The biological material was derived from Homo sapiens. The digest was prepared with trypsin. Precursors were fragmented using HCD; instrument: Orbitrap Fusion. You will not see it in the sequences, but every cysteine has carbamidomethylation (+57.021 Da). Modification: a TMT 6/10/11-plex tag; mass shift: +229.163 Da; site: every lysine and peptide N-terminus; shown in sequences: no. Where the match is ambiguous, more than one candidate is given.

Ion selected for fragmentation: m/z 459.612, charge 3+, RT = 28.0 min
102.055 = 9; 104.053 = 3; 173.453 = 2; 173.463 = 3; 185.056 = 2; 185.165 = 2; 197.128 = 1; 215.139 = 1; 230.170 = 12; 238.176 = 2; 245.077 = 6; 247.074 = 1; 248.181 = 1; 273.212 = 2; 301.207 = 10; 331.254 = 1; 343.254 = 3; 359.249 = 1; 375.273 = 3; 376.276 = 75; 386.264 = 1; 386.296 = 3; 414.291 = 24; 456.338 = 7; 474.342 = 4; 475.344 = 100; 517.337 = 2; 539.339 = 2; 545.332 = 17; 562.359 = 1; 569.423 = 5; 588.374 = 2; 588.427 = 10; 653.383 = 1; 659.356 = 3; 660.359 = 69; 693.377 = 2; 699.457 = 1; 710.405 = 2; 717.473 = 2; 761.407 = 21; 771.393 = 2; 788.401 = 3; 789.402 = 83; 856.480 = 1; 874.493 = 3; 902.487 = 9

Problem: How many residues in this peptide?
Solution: It contains 8 residues.

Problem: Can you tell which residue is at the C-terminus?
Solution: Lysine, K.

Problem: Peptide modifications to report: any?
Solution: No, nothing to report.

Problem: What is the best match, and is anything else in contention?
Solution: ALMDEIVK [99%]

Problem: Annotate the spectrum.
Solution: 376.276 y1, 475.344 y2, 238.176 y2++, 588.427 y3, 717.473 y4, 301.207 b1, 414.291 b2, 545.332 b3, 660.359 b4, 789.402 b5, 902.487 b6, 359.249 y1-NH3, 699.457 y4-H2O, 771.393 b5-H2O, 273.212 a1, 386.296 a2, 517.337 a3, 761.407 a5, 874.493 a6, 245.077 internal-DE, 247.074 internal-MD, 102.055 immonium E, 104.053 immonium M, 230.170 whole tag